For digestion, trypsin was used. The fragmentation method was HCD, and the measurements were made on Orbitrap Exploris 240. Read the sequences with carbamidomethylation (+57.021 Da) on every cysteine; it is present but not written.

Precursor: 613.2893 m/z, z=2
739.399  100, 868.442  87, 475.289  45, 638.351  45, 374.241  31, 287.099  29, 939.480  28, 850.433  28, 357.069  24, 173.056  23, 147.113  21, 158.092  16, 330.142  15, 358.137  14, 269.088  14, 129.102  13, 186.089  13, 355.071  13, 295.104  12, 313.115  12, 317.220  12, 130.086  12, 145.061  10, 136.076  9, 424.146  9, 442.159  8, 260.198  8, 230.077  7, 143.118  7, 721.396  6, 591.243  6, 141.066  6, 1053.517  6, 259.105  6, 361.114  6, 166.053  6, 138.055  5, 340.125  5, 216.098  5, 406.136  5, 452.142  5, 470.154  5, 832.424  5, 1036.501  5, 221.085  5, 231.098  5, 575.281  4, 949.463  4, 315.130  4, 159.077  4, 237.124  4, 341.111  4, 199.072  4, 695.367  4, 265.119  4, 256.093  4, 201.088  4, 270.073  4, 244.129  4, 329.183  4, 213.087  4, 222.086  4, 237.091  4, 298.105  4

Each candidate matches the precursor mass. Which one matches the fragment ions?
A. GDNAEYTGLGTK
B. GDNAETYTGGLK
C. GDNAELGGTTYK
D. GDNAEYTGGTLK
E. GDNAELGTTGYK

B
Count the b and y ions that match: 9 for A, 13 for B, 8 for C, 10 for D and 8 for E.

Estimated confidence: firm
Explained peaks: y1-H2O = 129.10; y1-NH3 = 130.09; immonium Y = 136.08; TG-H2O internal = 141.07; a2 = 145.06; y1 = 147.11; NA-CO internal = 158.09; TG internal = 159.08; b2 = 173.06; NA internal = 186.09; AE internal = 201.09; ET-H2O internal = 213.09; TGG internal = 216.10; DN internal = 230.08; ET internal = 231.10; TY-CO internal = 237.12; a3 = 259.11; y2 = 260.20; TY internal = 265.12; b3-H2O = 269.09; b3-NH3 = 270.07; b3 = 287.10; NAE internal = 315.13; y3 = 317.22; TGGL internal = 329.18; a4 = 330.14; b4-H2O = 340.13; b4-NH3 = 341.11; b4 = 358.14; y4 = 374.24; b5-NH3 = 470.15; y5 = 475.29; y6 = 638.35; y7 = 739.40; y8-H2O = 850.43; y8 = 868.44; y9 = 939.48; y10-NH3 = 1036.50; y10 = 1053.52